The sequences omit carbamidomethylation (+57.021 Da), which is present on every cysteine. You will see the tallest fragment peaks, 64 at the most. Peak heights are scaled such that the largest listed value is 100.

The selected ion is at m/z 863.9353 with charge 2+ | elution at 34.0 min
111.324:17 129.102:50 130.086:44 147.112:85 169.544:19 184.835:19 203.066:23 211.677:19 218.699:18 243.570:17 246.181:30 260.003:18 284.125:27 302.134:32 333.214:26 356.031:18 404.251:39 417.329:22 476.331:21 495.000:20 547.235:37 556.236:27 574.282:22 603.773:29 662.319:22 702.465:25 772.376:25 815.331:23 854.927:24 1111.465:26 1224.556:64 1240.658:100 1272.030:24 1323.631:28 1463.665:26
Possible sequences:
1. DSVGQPQEFTLVASVK with a sodium ion in place of a proton (+21.982 Da); the site is not settled	high, 90%
Fragment annotation: 147.112 y1+, 246.181 y2+, 333.214 y3+, 404.251 y4+, 1240.658 y11+, 203.066 b2+, 302.134 b3+, 1111.465 b10+, 1224.556 b11+, 1323.631 b12+, 129.102 y1-H2O+, 130.086 y1-NH3+, 284.125 b3-H2O+, 1463.665 b14-H2O+, 854.927 p-H2O++

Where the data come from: The digest was prepared with trypsin. Instrument = Q Exactive.